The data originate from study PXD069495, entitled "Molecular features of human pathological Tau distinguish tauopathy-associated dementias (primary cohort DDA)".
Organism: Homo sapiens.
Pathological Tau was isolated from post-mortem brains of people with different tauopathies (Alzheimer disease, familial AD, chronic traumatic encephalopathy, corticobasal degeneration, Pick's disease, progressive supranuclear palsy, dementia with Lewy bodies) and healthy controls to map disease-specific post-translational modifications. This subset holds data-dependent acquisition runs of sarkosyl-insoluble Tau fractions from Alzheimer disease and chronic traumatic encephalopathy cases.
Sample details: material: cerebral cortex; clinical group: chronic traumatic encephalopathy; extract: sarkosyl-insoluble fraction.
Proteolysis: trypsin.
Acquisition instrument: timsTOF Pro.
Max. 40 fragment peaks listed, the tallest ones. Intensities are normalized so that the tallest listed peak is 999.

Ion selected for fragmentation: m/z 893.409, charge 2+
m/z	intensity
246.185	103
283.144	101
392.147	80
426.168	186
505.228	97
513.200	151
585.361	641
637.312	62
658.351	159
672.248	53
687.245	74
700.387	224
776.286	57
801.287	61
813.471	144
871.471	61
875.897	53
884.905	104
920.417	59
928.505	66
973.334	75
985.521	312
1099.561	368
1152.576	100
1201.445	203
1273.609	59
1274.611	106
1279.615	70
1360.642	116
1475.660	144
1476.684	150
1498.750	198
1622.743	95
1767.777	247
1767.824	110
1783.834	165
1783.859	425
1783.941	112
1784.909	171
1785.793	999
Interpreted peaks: 246.19 y2; 585.36 y5; 700.39 y6; 813.47 y7; 928.51 y8; 985.52 y9; 1099.56 y10; 1273.61 y11; 637.31 y11(2+); 1360.64 y12; 1475.66 y13; 1622.74 y14; 426.17 b3; 513.20 b4; 687.25 b5; 801.29 b6; 973.33 b8; 1201.45 b10; 283.14 a2; 1785.79 parent
Best candidate: YFDSC(+71.04)NGDLDPEIVK [0.99]
PTMs: propionamide on C5; Matched intensity: 62%; Bonds covered: 11 of 14; Residues the ladder does not order: P11-I13, V14-K15